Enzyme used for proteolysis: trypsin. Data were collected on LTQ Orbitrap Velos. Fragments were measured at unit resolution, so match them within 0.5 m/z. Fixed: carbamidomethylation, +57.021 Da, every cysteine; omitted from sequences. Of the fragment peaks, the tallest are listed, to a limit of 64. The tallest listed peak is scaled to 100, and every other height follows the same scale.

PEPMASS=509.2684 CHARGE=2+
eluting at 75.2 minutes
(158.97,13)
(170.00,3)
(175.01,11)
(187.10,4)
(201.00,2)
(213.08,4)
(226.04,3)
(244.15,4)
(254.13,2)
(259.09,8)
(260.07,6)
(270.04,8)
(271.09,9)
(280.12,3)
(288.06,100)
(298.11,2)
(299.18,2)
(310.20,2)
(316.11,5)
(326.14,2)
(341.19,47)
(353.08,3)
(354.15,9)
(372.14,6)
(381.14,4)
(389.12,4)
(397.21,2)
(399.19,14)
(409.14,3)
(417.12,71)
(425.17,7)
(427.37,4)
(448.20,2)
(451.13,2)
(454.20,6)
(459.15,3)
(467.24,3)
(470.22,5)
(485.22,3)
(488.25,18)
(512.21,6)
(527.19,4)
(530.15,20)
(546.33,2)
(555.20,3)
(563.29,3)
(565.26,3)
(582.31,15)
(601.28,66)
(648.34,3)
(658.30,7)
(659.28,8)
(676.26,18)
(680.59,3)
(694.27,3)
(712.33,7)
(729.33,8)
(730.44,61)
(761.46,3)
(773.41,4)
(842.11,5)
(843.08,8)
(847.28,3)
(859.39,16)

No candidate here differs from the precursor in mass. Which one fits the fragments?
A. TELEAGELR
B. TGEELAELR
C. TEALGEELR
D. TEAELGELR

Final answer: B, TGEELAELR. A count of matched b and y ions gives 7 for A, 12 for B, 8 for C and 7 for D.

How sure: 99%
Ion assignments:
mz,ion
158.97,b2
175.01,y1
270.04,b3-18
271.09,y2-17
288.06,b3 or y2
389.12,a4
399.19,y3-18
417.12,b4 or y3
470.22,y4-18
488.25,y4
512.21,b5-18
530.15,b5
601.28,y5
730.44,y6
859.39,y7